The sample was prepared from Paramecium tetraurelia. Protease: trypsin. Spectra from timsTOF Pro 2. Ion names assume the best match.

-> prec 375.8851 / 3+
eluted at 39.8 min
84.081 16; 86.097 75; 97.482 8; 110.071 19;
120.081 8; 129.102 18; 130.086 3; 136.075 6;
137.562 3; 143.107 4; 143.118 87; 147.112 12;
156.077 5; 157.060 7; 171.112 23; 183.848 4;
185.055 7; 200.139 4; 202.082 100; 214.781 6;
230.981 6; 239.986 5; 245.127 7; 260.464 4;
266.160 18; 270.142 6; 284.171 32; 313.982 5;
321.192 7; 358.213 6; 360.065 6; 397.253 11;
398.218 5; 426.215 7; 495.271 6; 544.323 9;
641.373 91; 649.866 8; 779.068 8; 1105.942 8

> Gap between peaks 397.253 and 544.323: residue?
The residue mass of phenylalanine (F) is 147.068, which matches the gap of 147.070.

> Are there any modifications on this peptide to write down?
No reportable modification.

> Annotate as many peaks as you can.
  202.082 internal SN
  641.373 y5
  143.118 a2
  86.097 imm. L/I
  284.171 y2
  171.112 b2
  110.071 imm. H
  266.160 y2-H2O
  129.102 y1-H2O
  84.081 imm. K-NH3
  147.112 y1
  397.253 y3
  544.323 y4
  120.081 imm. F
  321.192 y5(2+)
  245.127 internal PF
  495.271 internal PFIH
  358.213 internal IPF
  398.218 internal FIH
  130.086 y1-NH3

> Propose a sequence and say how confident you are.
AVSNIPFIHK
Probability: 0.99